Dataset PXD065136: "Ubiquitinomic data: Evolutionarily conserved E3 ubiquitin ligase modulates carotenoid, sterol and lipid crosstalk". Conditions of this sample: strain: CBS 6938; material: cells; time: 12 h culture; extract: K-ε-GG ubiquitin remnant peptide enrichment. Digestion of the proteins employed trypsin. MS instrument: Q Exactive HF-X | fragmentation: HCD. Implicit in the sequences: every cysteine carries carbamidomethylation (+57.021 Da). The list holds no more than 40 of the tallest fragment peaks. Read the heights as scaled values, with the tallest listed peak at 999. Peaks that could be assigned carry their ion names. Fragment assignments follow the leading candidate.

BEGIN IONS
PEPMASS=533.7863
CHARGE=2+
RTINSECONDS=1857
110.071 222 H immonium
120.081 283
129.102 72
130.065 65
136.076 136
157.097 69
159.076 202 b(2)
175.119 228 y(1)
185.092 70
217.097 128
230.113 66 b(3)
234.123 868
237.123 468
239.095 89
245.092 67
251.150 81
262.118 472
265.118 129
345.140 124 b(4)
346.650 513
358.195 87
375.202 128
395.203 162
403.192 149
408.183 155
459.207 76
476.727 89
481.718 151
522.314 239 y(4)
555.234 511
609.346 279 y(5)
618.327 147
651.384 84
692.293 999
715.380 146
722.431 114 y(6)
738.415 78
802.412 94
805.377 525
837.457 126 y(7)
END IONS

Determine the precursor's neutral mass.
Computed: 1065.558 Da. Method: (m/z − 1.00728) × 2.

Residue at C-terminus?
Residue: arginine (R).

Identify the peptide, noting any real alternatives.
TGADLSPHLR (confidence 99%)
Another precursor seems to contribute: NFIHCGYR (2+, m/z 533.75): b(2) 262.12, b(3) 375.20, y(3) 395.20, y(4) 555.23, y(5) 692.29, y(6) 805.38